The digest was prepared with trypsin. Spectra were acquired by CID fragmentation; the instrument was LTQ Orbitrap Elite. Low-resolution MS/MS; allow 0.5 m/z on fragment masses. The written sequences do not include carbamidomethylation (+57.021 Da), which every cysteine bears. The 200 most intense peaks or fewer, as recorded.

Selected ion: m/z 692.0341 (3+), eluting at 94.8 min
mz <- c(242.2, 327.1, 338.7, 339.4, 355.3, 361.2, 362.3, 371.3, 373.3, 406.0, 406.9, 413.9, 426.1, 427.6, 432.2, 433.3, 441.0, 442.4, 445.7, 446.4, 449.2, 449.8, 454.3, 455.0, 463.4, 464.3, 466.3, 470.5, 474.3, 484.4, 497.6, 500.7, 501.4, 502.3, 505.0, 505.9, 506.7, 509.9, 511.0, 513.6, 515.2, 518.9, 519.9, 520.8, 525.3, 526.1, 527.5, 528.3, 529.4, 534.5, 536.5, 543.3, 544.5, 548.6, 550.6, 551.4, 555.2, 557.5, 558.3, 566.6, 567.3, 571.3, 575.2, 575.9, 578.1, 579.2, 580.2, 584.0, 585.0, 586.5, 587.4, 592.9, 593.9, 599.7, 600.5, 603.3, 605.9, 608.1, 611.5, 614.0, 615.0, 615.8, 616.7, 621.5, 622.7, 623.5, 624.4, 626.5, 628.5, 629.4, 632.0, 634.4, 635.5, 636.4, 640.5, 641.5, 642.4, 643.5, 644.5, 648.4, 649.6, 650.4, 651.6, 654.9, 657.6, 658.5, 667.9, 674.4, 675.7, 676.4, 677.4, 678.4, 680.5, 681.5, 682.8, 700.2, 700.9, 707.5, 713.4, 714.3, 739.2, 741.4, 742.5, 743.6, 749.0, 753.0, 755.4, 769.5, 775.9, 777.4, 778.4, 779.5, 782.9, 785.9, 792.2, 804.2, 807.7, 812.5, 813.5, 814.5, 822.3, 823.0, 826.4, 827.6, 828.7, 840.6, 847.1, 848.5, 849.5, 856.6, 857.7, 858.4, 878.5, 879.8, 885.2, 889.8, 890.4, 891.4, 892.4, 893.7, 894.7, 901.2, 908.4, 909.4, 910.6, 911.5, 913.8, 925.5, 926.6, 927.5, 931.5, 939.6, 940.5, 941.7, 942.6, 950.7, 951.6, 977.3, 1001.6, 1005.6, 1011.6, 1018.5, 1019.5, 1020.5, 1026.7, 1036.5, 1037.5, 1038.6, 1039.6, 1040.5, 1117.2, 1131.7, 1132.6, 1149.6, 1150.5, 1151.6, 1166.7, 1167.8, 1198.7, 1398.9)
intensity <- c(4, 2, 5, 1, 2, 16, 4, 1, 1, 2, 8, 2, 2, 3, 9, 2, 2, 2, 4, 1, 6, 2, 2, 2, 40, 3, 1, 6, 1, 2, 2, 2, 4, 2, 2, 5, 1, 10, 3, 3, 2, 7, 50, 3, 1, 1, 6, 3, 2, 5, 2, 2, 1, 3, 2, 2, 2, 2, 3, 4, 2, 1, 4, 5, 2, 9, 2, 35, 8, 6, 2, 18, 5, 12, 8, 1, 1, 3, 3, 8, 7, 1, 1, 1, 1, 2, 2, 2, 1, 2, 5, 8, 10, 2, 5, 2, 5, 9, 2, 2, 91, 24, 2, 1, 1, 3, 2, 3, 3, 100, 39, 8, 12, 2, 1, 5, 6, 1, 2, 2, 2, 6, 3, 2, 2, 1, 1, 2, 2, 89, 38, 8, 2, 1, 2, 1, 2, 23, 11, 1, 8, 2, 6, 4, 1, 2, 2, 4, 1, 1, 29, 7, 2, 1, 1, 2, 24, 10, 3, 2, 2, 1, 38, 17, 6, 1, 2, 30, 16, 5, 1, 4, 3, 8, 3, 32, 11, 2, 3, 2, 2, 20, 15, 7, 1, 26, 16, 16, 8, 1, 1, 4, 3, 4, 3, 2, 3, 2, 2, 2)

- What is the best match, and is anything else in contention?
  LRGDEAVALLQMTPFAWR (very strong, 99%)

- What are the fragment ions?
  676.4 (y5); 649.6 (b12²⁺); 777.4 (y6); 519.9 (b10²⁺); 463.4 (b9²⁺); 677.4 (y5 iso1); 778.4 (y6 iso1); 908.4 (y7); 584.0 (b11²⁺); 950.7 (b17²⁺); 925.5 (b9); 857.7 (b16²⁺); 1036.5 (y8); 890.4 (y7-H2O); 812.5 (b8); 1018.5 (y8-H2O); 909.4 (y7 iso1); 1037.5 (y8 iso1); 926.6 (b9 iso1); 361.2 (y2); 1019.5 (y8-H2O iso1); 813.5 (b8 iso1); 432.2 (y3); 579.2 (y4); 406.9 (b8²⁺); 741.4 (b7); 1149.6 (y9); 242.2 (a2); 362.3 (y2 iso1); 742.5 (b7 iso1); 1150.5 (y9 iso1); 1166.7 (b11); 1167.8 (b11 iso1); 580.2 (y4 iso1); 433.3 (y3 iso1)

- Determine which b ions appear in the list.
  b7, b8, b9, b10, b11, b12, b16 and b17.

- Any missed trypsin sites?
  Number missed: 1, directly after R2.

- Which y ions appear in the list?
  y2, y3, y4, y5, y6, y7, y8 and y9.